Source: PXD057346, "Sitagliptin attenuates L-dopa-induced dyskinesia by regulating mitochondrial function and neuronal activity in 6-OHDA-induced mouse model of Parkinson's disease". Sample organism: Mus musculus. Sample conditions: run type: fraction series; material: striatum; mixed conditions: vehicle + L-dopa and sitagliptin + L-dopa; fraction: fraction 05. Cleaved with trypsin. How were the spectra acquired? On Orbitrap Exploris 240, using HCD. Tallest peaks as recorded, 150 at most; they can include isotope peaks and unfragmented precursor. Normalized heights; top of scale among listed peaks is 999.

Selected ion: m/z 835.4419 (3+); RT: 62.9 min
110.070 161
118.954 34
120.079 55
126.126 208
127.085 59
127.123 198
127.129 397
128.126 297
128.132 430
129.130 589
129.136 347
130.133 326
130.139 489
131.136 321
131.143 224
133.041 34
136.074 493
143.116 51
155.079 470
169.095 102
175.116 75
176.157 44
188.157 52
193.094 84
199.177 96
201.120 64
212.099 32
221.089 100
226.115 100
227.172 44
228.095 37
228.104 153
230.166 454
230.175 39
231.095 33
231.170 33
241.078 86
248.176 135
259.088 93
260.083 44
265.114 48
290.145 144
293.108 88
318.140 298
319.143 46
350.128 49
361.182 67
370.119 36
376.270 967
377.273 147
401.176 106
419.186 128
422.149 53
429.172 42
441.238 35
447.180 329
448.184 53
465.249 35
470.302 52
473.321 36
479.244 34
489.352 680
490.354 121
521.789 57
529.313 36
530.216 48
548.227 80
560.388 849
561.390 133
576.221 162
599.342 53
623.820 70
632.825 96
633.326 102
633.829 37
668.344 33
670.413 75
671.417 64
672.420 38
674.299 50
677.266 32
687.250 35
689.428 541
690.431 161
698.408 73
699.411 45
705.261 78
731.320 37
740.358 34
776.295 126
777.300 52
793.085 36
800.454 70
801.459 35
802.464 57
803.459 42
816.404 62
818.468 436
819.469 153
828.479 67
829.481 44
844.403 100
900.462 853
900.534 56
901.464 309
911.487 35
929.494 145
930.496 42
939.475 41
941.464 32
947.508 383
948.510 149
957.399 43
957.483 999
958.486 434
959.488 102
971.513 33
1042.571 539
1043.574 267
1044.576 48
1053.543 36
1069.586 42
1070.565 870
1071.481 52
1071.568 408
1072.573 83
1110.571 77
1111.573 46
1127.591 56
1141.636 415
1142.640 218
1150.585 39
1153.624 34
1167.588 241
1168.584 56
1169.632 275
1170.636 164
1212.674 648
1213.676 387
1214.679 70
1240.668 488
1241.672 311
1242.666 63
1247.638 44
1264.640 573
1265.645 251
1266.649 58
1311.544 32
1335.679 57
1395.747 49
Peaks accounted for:
ion	m/z
y1	376.270
y2	489.352
y3	560.388
y4	689.428
y5	818.468
y6	947.508
y7	1110.571
y8	1167.588
y9	1264.640
y9++	632.825
y10	1335.679
y10++	668.344
b2	227.172
b4	470.302
b5	599.342
b6	698.408
b8	900.462
b9	957.483
b9++	479.244
b10	1070.565
b11	1169.632
b12	1240.668
y4-H2O	671.417
y5-H2O	800.454
y6-H2O	929.494
y6-H2O++	465.249
y9-H2O++	623.820
b9-H2O	939.475
b10-NH3	1053.543
a2	199.177
a6	670.413
a10	1042.571
a11	1141.636
a12	1212.674
int. PG-CO	127.085
int. PG	155.079
int. AP	169.095
int. GY-CO	193.094
int. IS	201.120
int. GY	221.089
int. APG	226.115
int. EE-CO	231.095
int. EE-H2O	241.078
int. EE	259.088
int. SDG	260.083
int. YE-CO	265.114
int. YE	293.108
int. PGY	318.140
int. GYE	350.128
int. YEE	422.149
int. PGYE	447.180
int. PGYEE	576.221
int. PGYEEE	705.261
Imm-Y	136.074
intact tag	230.166
reporter ion	126.126
reporter ion	127.123
reporter ion	127.129
reporter ion	128.126
reporter ion	128.132
reporter ion	129.130
reporter ion	129.136
reporter ion	130.133
reporter ion	130.139
reporter ion	131.136
reporter ion	131.143
intact tag iso1	231.170
int. PGY iso1	319.143
y1 iso1	377.273
int. PGYE iso1	448.184
y2 iso1	490.354
y3 iso1	561.390
y9++ iso1	633.326
y9++ iso2	633.829
y4-H2O iso1	672.420
y4 iso1	690.431
b6 iso1	699.411
y5-H2O iso1	801.459
y5 iso1	819.469
b8 iso1	901.464
y6-H2O iso1	930.496
y6 iso1	948.510
b9 iso1	958.486
b9 iso2	959.488
a10 iso1	1043.574
a10 iso2	1044.576
b10 iso1	1071.568
b10 iso2	1072.573
y7 iso1	1111.573
a11 iso1	1142.640
y8 iso1	1168.584
b11 iso1	1170.636
a12 iso1	1213.676
a12 iso2	1214.679
b12 iso1	1241.672
b12 iso2	1242.666
y9 iso1	1265.645
y9 iso2	1266.649
Ranking: {"IISREVSDGIVAPGYEEEALK(+229.16)": "99%"}
Formula: C108[13C]4H183N26[15N]O37
Error: -13.3 ppm
Explained intensity: 88%
Backbone bonds with an ion: 17 of 20
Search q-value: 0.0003
Protein's organism: Mus musculus
Precursor neutral mass: 2503.304 Da